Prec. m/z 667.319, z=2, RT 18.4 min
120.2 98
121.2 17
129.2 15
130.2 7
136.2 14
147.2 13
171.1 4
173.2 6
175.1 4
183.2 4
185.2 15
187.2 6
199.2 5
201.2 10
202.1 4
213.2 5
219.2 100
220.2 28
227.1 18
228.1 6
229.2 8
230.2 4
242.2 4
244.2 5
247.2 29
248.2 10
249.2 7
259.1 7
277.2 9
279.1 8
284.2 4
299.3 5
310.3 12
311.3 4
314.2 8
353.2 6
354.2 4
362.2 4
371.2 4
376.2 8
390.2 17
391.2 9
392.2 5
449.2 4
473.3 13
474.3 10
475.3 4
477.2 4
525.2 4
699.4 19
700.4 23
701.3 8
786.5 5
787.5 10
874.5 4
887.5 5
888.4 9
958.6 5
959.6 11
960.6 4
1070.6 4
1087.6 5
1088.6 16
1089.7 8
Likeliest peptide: FVEATSPEYYK 99%
Modified residues: none
Elemental formula: C63H88N12O20
Calculated monoisotopic mass: 1332.6238 Da
Explained intensity: 35%
Protein's organism: Apis mellifera
Observed mass: 1332.623 Da
Annotation: a2 (219.2), b2 (247.2), y5 (699.4), y1-H2O (129.2), Imm-Y (136.2), y3 (473.3), y1 (147.2), y2 (310.3), b2-H2O (229.2), b3 (376.2), y6 (786.5), y9 (1087.6), y8 (958.6), y7 (887.5), y9-NH3 (1070.6)

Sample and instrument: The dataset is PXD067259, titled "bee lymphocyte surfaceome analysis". Organism of origin: Apis mellifera. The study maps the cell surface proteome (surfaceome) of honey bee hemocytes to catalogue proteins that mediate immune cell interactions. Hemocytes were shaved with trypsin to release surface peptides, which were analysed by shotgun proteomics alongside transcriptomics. Recorded for this sample: material: hemocytes; extract: cell-surface tryptic shaving peptides. The proteins were cleaved with trypsin. The instrument was Orbitrap Exploris 240, and the fragmentation method was HCD. Fragment m/z values are accurate only to about 0.5.